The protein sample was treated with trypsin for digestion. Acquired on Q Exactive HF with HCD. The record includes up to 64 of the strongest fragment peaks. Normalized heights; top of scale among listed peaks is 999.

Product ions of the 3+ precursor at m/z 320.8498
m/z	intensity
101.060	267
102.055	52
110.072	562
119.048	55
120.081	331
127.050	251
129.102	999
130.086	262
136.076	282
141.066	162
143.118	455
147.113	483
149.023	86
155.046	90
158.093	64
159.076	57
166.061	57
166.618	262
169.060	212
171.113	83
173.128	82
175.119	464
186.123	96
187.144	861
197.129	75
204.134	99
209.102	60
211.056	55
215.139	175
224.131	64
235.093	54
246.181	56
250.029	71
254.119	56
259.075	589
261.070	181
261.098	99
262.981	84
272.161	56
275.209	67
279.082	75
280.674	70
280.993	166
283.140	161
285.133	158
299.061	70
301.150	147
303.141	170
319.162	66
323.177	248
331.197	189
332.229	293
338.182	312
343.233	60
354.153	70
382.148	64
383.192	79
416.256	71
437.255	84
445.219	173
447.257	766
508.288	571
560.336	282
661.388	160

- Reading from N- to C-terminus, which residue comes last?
  Lysine [K].

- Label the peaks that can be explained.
  a1: 102.055
y1-H2O: 129.102
y1-NH3: 130.086
y1: 147.113
a2: 159.076
y3 2+: 166.618
b2-H2O: 169.060
y4 2+: 224.131
a3: 272.161
y2: 275.209
y5 2+: 280.674
int(DGK): 301.150
y6 2+: 331.197
y3: 332.229
b4-H2O: 383.192
y4: 447.257
y5: 560.336
y6: 661.388

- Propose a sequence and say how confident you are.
  EGLTIDGKK (99%)

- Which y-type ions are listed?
  y1, y2, y3, y4, y5 and y6.

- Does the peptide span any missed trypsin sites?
  missed=1; after K8.

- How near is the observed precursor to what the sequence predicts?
  The m/z should be 320.8502 in theory, so the error is -1.2 ppm.